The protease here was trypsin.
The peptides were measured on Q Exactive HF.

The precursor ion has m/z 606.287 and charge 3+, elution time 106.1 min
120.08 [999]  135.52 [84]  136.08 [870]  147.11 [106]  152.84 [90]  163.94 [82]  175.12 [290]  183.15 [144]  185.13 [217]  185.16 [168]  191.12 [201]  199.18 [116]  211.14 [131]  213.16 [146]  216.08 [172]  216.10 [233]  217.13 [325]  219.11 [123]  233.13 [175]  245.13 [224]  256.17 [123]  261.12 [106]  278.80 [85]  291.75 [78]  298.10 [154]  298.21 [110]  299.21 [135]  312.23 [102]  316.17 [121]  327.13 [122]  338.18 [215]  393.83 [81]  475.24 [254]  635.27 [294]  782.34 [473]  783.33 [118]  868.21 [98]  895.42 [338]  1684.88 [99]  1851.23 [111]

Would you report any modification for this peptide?
Yes, carbamidomethylation on C12.

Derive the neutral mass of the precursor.
First m/z − 1.00728, then × 3: 1815.839 Da.

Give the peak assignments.
120.08  Imm-F
136.08  Imm-Y
175.12  y1+
185.16  int(VL-CO)
191.12  int(FA-CO)
213.16  int(VL)
216.10  int(GGT)
217.13  int(PF-CO)
219.11  int(FA)
233.13  a2+
245.13  int(PF)
261.12  b2+
298.10  int(C[+57.0215]H)
316.17  int(PFA)
338.18  y2+
475.24  y3+
635.27  y4+
782.34  y5+
895.42  y6+

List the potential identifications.
YPFAEGGTVLFC[+57.0215]HYR (prob. 0.99)

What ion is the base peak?
The m/z 120.08 peak is Imm-F, meaning the immonium ion of phenylalanine.

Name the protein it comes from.
Nucleoid-associated protein PMI0825 (PMI0825, B4ET92, Proteus mirabilis), residues 95 to 109.

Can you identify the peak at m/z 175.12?
The peak at m/z 175.12 is y1+: the last residue (R), charge 1+.